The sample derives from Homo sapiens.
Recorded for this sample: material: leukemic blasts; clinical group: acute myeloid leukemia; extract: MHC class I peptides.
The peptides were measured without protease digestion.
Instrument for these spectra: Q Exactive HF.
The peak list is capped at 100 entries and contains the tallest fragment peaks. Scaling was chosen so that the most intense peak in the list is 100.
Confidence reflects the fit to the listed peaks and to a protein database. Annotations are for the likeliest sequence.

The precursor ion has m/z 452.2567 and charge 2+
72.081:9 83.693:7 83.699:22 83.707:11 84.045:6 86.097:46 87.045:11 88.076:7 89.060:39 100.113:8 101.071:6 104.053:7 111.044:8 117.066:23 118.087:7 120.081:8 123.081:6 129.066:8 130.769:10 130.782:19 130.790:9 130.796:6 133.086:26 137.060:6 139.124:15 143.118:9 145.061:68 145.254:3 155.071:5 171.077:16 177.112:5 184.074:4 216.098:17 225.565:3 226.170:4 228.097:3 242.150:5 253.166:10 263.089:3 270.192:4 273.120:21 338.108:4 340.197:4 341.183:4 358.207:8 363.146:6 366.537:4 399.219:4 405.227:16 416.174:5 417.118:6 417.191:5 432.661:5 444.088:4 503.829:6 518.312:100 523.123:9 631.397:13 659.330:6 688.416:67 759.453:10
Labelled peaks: 118.087 y1, 405.227 y3, 518.312 y4, 631.397 y5, 688.416 y6, 759.453 y7, 145.061 b2, 216.098 b3, 273.120 b4, 117.066 a2, 101.071 int GA-CO, 129.066 int GA, 242.150 int AGI, 270.192 int LR, 72.081 imm. V, 86.097 imm. L/I, 104.053 imm. M
ID: SGAGILRMV (99%)
Elemental formula: C38H70N12O11S | Theoretical neutral mass: 902.5008 Da | Matched intensity: 54% | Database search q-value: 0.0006 | Species: Homo sapiens | Order taken from the database: S1-G2, R7-M8